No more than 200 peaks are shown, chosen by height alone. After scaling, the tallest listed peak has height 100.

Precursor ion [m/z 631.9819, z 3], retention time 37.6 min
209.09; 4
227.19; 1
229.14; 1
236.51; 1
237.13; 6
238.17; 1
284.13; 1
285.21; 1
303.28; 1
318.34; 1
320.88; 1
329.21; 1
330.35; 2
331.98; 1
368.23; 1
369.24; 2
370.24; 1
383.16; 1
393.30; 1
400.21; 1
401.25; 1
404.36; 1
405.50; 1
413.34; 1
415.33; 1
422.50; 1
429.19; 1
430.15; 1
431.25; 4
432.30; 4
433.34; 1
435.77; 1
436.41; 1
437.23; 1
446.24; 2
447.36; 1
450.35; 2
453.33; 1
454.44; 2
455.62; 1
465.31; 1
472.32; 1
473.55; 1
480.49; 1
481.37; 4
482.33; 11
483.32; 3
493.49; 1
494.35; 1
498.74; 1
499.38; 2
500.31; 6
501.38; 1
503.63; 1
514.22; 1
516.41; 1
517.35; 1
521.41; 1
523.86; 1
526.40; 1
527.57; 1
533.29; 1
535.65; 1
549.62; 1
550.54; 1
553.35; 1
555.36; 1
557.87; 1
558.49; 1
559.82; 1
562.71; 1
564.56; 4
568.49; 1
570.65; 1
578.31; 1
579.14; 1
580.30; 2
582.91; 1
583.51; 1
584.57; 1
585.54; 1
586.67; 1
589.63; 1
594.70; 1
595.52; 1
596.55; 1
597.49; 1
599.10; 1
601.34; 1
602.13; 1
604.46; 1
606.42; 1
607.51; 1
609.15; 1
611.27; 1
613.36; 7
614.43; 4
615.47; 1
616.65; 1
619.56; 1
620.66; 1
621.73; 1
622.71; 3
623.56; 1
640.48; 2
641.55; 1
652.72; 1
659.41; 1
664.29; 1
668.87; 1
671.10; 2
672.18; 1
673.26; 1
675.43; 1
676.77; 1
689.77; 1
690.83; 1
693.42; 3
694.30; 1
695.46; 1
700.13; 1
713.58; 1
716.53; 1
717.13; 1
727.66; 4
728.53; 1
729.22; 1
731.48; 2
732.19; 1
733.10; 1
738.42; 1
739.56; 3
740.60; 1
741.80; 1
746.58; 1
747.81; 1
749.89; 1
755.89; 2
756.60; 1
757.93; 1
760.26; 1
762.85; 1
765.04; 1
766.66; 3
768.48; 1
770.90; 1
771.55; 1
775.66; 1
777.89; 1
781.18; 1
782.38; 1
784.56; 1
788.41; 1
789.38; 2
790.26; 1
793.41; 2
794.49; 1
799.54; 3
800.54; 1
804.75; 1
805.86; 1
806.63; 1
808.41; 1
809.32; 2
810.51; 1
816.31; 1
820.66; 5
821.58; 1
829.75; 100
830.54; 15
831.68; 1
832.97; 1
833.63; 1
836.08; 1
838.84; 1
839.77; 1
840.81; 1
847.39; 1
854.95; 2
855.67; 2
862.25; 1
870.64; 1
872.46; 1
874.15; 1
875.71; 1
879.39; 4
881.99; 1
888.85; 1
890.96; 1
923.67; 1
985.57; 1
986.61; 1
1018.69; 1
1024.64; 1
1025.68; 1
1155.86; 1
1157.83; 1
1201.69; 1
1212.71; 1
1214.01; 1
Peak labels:
* 209.09 = a2
* 237.13 = b2
* 446.24 = y4
* 447.36 = y4 M+1
* 482.33 = y13-H2O³⁺ or y13-NH3³⁺
* 640.48 = y6
* 641.55 = y6 M+1
* 693.42 = b6
* 694.30 = b6 M+1
* 739.56 = y7
* 740.60 = y7 M+1
* 820.66 = y15-H2O²⁺
* 829.75 = y15²⁺
* 879.39 = y16²⁺
ID: HVPVFISEDMVGHKLGE, confident
Molecular formula: C85H132N22O25S; Share of listed intensity explained: 40%; Bonds covered: 6 of 16; Source protein: Small ribosomal subunit protein uS19 (rpsS, P21476); Residues whose order the peaks leave open: P3-I6, S7-M10, G12-H13, K14-E17

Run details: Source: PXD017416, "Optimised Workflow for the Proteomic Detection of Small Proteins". The sample derives from Bacillus subtilis subsp. subtilis str. 168. Digestion: trypsin. The peptide ions were fragmented by CID. Fragment tolerance: 0.5 m/z.